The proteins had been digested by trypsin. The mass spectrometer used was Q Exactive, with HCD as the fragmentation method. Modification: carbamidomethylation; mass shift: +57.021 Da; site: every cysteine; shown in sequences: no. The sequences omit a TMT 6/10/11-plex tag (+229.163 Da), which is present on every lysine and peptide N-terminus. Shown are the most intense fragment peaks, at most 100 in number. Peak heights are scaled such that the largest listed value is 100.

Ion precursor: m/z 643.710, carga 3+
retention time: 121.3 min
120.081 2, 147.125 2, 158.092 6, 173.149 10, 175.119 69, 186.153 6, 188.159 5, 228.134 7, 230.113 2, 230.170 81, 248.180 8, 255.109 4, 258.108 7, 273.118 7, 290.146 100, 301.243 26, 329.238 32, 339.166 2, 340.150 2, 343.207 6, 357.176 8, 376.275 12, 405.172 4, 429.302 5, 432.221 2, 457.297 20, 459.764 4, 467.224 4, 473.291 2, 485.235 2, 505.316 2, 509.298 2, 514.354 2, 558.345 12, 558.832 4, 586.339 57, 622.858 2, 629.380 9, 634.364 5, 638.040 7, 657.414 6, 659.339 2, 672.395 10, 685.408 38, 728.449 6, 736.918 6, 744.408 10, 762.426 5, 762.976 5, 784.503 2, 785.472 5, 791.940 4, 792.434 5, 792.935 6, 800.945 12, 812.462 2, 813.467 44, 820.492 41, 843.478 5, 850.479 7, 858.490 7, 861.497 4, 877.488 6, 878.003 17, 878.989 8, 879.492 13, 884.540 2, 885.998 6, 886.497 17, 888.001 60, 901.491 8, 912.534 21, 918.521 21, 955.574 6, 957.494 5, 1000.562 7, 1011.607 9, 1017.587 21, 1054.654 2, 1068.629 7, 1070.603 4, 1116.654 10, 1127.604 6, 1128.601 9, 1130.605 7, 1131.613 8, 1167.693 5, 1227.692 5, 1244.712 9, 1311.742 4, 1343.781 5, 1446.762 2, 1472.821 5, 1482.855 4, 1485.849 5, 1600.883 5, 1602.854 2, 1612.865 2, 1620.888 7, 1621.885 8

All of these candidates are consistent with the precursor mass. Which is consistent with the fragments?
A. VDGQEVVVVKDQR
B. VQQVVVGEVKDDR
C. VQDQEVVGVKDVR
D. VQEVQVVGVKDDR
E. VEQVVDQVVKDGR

Select D (VQEVQVVGVKDDR).

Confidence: 99%
Peak identities:
| m/z | ion |
|---|---|
| 158.092 | y1-17 |
| 175.119 | y1 |
| 228.134 | int. VQ |
| 230.113 | int. QE-28 |
| 230.170 | whole tag |
| 258.108 | int. QE |
| 273.118 | y2-17 |
| 290.146 | y2 |
| 301.243 | a1 |
| 329.238 | b1 |
| 339.166 | int. QEV-18 |
| 357.176 | int. QEV |
| 405.172 | y3 |
| 429.302 | a2 |
| 457.297 | b2 |
| 459.764 | y6^2 |
| 473.291 | int. KD |
| 485.235 | int. QEVQ |
| 509.298 | y7^2 |
| 514.354 | int. GVK |
| 558.345 | a3 |
| 558.832 | y8^2 |
| 586.339 | b3 |
| 622.858 | y9^2 |
| 629.380 | int. GVKD |
| 638.040 | prec-17^3 |
| 657.414 | a4 |
| 672.395 | y10^2 |
| 685.408 | b4 |
| 736.918 | y11^2 |
| 762.426 | y4 |
| 762.976 | b10^2 |
| 785.472 | a5 |
| 791.940 | y12-18^2 |
| 792.434 | y12-17^2 |
| 792.935 | y12-17^2+i |
| 800.945 | y12^2 |
| 813.467 | b5 |
| 820.492 | b11^2 |
| 861.497 | y5 |
| 878.003 | b12^2 |
| 884.540 | a6 |
| 901.491 | y6-17 |
| 912.534 | b6 |
| 918.521 | y6 |
| 1000.562 | y7-17 |
| 1011.607 | b7 |
| 1017.587 | y7 |
| 1068.629 | b8 |
| 1116.654 | y8 |
| 1167.693 | b9 |
| 1227.692 | y9-17 |
| 1244.712 | y9 |
| 1343.781 | y10 |
| 1472.821 | y11 |
| 1600.883 | y12 |